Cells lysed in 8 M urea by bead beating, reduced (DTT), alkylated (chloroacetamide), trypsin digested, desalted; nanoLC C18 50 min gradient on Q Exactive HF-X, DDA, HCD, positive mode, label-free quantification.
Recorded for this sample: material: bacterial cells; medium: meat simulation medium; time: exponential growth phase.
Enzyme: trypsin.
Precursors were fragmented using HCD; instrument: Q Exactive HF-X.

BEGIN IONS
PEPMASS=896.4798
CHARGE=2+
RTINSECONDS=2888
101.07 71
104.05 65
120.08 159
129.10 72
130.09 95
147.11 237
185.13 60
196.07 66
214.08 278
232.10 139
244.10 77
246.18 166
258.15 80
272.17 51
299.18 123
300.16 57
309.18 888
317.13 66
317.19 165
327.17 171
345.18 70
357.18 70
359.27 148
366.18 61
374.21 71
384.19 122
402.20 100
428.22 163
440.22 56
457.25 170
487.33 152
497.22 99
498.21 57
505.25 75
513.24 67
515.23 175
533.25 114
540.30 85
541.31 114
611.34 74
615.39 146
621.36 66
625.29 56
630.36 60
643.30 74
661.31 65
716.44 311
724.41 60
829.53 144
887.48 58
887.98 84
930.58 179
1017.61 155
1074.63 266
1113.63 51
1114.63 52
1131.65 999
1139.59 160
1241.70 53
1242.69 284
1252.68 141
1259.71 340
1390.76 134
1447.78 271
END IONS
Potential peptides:
  GSSLGMQGGSTLTQQLVK (prob. 0.99)
Mods: none
Formula: C74H130N22O27S
Precursor mass error: +14.2 ppm
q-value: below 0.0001
Neutral mass: 1790.945 Da
Order not fixed by the main ion series: G1-S3
Peaks accounted for: Imm-Q at 101.07; Imm-M at 104.05; y1-18 at 129.10; y1-17 at 130.09; y1 at 147.11; b3-18 at 214.08; b3 at 232.10; y2 at 246.18; internal SLG at 258.15; internal GMQ at 317.13; a4 at 317.19; b4-18 at 327.17; b4 at 345.18; y3 at 359.27; a5 at 374.21; b5-18 at 384.19; b5 at 402.20; y4 at 487.33; a6 at 505.25; b6-18 at 515.23; b6 at 533.25; y5 at 615.39; y12-18^2 at 621.36; y12^2 at 630.36; b7-18 at 643.30; b7 at 661.31; y6 at 716.44; y7 at 829.53; parent-18^2 at 887.48; parent-18^2 13C at 887.98; y8 at 930.58; y9 at 1017.61; y10 at 1074.63; y11-18 at 1113.63; y11-17 at 1114.63; y11 at 1131.65; y12-18 at 1241.70; y12-17 at 1242.69; y12 at 1259.71; y13 at 1390.76; y14 at 1447.78
Another precursor seems to contribute: ALDQIINEATLAHQQK (2+, m/z 896.99): b2 at 185.13; b3 at 300.16; b4 at 428.22; y4 at 540.30; b5 at 541.31; y5 at 611.34; y10 at 1139.59; y11 at 1252.68